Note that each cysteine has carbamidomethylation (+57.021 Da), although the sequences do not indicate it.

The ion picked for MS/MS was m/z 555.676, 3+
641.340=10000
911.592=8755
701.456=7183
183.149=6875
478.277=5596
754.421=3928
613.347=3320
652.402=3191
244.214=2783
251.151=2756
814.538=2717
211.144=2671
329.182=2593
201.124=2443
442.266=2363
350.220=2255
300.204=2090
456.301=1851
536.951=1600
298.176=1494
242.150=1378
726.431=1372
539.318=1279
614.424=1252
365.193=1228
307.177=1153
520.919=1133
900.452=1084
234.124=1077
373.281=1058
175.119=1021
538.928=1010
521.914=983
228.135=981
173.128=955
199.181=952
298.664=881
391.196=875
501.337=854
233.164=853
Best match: LHVQYLPISLQLIK
Probability: 99%
Modifications: none; Share of listed intensity explained: 83%; Bond coverage: 10 of 13; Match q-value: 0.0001; Source protein: Uncharacterized protein (EHI_135800, C4M969); Protein positions: 241-254; Species: Entamoeba histolytica; Observed mass: 1664.006 Da; Order taken from the database: L1-H2, L12-K14
Marked peaks: 373.281 y_3, 501.337 y_4, 614.424 y_5, 701.456 y_6, 814.538 y_7, 911.592 y_8, 456.301 y_8^2+, 251.151 b_2, 350.220 b_3, 478.277 b_4, 641.340 b_5, 754.421 b_6, 613.347 a_5, 726.431 a_6, 173.128 int IS-CO, 183.149 int LP-CO, 201.124 int IS, 211.144 int LP, 228.135 int VQ, 242.150 int LQ, 298.176 int PIS, 329.182 int SLQ, 365.193 int HVQ, 391.196 int VQY, 442.266 int ISLQ, 539.318 int PISLQ, 652.402 int PISLQL

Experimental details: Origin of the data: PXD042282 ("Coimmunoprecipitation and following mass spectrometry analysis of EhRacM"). The biological source of the sample is Entamoeba histolytica HM-1:IMSS. Recorded for this sample: strain: HM-1:IMSS; material: trophozoites; genotype: HA-EhRacM overexpression; treatment: DSP crosslinking; medium: BIS medium; extract: anti-HA co-immunoprecipitation eluate. Proteins were proteolysed with trypsin. Data were collected on Orbitrap Fusion Lumos.